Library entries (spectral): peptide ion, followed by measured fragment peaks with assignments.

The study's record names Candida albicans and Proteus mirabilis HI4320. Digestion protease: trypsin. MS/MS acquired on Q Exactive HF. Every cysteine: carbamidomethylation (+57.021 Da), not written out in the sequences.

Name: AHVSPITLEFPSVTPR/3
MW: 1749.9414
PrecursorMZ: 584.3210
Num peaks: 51
120.081 768 imm(F)
136.076 48
157.097 59 SP-CO internal
162.597 27
167.082 43 SP-H2O internal
175.119 61 y1
181.108 46 a2
183.150 51
185.093 89 SP internal
187.144 106 IT-CO internal
192.077 58
209.103 318 b2
212.140 32
215.139 107 IT internal
216.668 49
243.134 90 LE internal
249.124 28
255.145 186 y2-NH3
266.152 59 VSP-H2O internal
272.172 104 y2
284.159 41 VSP internal
294.183 48
308.173 260 b3
344.178 33
352.163 39
356.193 51 y3-NH3
367.201 44
373.220 81 y3
377.191 67 b4-H2O
385.209 37 PSVT internal
395.205 256 b4
399.229 35
472.287 139 y4
492.259 100 b5
493.254 32
515.288 35
559.319 414 y5
605.341 91 b6
612.350 76
639.359 43
656.372 999 y6
662.361 34
688.379 307 b7-H2O
706.386 157 b7
711.465 29
801.461 56 b8-H2O
803.443 154 y7
819.463 55
932.485 86 y8
933.477 57
948.515 81 b9
How sure: 99%

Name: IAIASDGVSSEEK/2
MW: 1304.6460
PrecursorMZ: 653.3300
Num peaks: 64
120.081 129
129.066 175
129.102 312 y1-H2O
130.086 164 y1-NH3
136.076 435
147.113 323 y1
152.057 135
157.061 41
157.133 746 a2
159.076 68 AS internal
175.119 76
181.097 58
185.128 999 b2
197.128 88
197.458 40
203.122 43
215.139 95
217.081 87 SE internal
221.127 343
227.102 43
237.123 132
240.097 141
249.122 76
253.191 123
256.165 54 AIA internal
258.109 77
258.145 144 y2-H2O
260.088 43 SDG internal
267.115 120
272.158 54 IAS internal
276.156 103 y2
278.153 45
292.130 98
298.212 153 b3
300.153 39
310.141 56
310.176 167
316.178 51
328.149 48
331.121 60 ASDG internal
360.193 54
374.437 42
387.188 117 y3-H2O
403.156 49
405.202 73 y3
412.182 51
492.229 202 y4
506.298 279
561.253 50 y5-H2O
573.324 166
579.260 392 y5
587.293 156
589.298 170
625.345 89
678.325 62 y6
731.373 47
735.354 227 y7
736.343 119
850.379 127 y8
919.410 47 y9-H2O
937.409 303 y9
1008.452 319 y10
1009.442 144
1121.520 68 y11
How sure: 99%

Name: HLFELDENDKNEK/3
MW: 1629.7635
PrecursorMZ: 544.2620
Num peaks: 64
120.081 825 imm(F)
129.067 85
129.102 999 y1-H2O
130.087 424 y1-NH3
136.076 869
138.066 94
140.071 100
143.119 164
147.113 586 y1
152.057 180
158.092 112
166.062 131
169.135 171
171.112 222
175.119 453
178.134 223
181.061 101
183.150 105
186.125 138
191.069 182
197.130 184
204.134 344
207.090 90
207.114 225
215.140 111
216.077 102
216.098 91
217.135 172
223.109 181
223.156 600 a2
226.082 93
228.136 87
233.166 122
235.110 144
239.060 388
245.129 234
249.124 186
251.150 606 b2
258.147 131 y2-H2O
261.156 562
277.120 200
305.184 171
310.177 335
347.068 153
373.174 124 y3-NH3
374.241 623
375.059 308
380.208 318 b3-H2O
390.201 205 y3
398.220 171 b3
408.193 126
468.245 185
509.241 100
518.295 127 y4
527.259 310 b4
625.377 97
633.319 145 y5
664.323 117
696.416 112
712.371 360
755.377 94 b6
763.393 224
862.473 86
959.515 147
How sure: 99%